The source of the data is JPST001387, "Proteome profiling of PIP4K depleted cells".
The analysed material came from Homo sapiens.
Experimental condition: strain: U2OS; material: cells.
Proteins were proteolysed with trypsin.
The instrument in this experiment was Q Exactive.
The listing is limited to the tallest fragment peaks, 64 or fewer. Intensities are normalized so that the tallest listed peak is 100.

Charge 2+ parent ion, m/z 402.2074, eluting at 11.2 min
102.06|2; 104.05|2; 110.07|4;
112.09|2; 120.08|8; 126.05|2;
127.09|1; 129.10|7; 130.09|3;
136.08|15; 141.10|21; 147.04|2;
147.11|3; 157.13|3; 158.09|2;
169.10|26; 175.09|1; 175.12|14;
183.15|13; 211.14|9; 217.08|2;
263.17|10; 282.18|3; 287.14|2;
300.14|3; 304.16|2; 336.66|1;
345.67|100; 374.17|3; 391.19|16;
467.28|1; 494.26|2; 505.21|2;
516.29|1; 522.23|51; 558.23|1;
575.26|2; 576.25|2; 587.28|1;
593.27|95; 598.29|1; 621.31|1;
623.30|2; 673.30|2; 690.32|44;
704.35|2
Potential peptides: {"IPAEM[+15.9949]AR": "99%"}
Elemental formula: C33H58N10O11S
Error: -0.6 ppm
Share of listed intensity explained: 80%
Bond coverage: 4 of 6
From protein: Myotonin-protein kinase (DMPK, Q09013)
Stretches of unproven order: E4-A6
Labelled peaks:
102.06 → imm. E
104.05 → imm. M
112.09 → imm. R-NH3
141.10 → int(PA-CO)
158.09 → y1-NH3
169.10 → int(PA)
175.12 → y1
183.15 → a2
211.14 → b2
282.18 → b3
336.66 → y6-H2O^2+
345.67 → y6^2+
494.26 → b5-CH4SO
505.21 → y4-NH3
522.23 → y4
575.26 → y5-H2O
576.25 → y5-NH3
593.27 → y5
690.32 → y6